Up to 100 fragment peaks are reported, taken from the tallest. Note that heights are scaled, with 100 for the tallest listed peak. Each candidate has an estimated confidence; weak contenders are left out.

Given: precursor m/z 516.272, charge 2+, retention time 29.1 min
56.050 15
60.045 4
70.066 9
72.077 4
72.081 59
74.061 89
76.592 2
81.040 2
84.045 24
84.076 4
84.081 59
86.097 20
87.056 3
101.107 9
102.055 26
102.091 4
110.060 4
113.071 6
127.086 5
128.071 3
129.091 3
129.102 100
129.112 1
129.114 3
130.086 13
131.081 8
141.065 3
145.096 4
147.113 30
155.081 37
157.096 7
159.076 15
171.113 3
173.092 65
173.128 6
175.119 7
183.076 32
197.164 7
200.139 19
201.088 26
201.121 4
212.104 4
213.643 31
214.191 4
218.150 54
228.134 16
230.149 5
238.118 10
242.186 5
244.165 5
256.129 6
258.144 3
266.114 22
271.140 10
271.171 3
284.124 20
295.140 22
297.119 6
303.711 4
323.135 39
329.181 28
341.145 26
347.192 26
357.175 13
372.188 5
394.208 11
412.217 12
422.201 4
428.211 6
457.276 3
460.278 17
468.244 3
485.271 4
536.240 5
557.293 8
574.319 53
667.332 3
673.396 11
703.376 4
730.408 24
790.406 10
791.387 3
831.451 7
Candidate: EATGVNIEAK (high)
Elemental formula: C43H74N12O17; Share of listed intensity explained: 71%; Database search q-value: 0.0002; Source protein: UDP-glucose 4-epimerase (FTRO_0070890, A0A3F3H110); Measured neutral mass: 1030.529 Da
Assignments: 147.113: y1, 218.150: y2, 347.192: y3, 460.278: y4, 574.319: y5, 730.408: y7, 831.451: y8, 201.088: b2, 129.102: y1-H2O, 130.086: y1-NH3, 200.139: y2-H2O, 201.121: y2-NH3, 329.181: y3-H2O, 557.293: y5-NH3, 183.076: b2-H2O, 284.124: b3-H2O, 341.145: b4-H2O, 102.055: a1, 173.092: a2, 131.081: int(TG-CO), 141.065: int(TG-H2O), 157.096: int(GV), 159.076: int(TG), 228.134: int(NI), 258.144: int(TGV), 271.140: int(GVN), 357.175: int(NIE), 372.188: int(TGVN), 428.211: int(NIEA), 72.081: V immonium, 74.061: T immonium, 84.045: E-H2O immonium, 84.081: K-NH3 immonium, 86.097: L/I immonium, 87.056: N immonium, 101.107: K immonium

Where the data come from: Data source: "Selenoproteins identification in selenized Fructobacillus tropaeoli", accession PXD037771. The specimen is from Fructobacillus tropaeoli. Recorded for this sample: strain: CRL 2034; material: cell-free extract; medium: MRSf; time: 24 h growth; extract: size-exclusion chromatography selenium peak fraction, trypsin digest. The protease used was trypsin. Spectra were recorded on Q Exactive HF using HCD fragmentation.